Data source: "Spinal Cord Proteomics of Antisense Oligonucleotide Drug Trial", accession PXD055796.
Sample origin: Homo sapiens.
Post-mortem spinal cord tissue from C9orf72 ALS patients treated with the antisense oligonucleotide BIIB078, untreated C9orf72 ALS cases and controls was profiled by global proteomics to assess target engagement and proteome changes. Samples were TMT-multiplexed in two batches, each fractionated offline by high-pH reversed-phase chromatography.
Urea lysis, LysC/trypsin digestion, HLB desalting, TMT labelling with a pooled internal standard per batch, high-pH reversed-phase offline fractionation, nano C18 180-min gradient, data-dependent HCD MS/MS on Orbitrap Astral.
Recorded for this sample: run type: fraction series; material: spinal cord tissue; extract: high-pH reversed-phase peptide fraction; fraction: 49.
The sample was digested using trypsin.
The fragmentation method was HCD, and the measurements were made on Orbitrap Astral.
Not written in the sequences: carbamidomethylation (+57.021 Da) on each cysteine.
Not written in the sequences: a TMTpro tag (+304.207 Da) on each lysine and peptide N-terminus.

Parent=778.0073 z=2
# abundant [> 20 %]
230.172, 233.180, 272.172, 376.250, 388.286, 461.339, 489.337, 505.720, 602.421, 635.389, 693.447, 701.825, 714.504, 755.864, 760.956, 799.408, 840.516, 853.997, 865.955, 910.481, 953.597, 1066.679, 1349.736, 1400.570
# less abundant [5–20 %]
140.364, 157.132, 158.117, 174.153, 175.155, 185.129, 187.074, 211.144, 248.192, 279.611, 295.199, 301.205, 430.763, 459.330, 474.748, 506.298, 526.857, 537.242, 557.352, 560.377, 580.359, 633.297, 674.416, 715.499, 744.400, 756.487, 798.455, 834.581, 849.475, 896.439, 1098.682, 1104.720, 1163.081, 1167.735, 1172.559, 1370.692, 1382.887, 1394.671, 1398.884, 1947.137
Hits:
  ALLIFLEK | 99%
Molecular formula: C63[13C]14H129N11[15N]4O17; Monoisotopic mass: 1554.0042 Da; Precursor mass error: -2.7 ppm; Share of listed intensity explained: 30%; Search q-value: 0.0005; Protein's organism: Homo sapiens; Precursor neutral mass: 1554.000 Da; Stretches of unproven order: none
Peak labels:
376.250	b1
461.339	a2
489.337	b2
580.359	y2
602.421	b3
693.447	y3
715.499	b4
840.516	y4
953.597	y5
1066.679	y6
1104.720	b7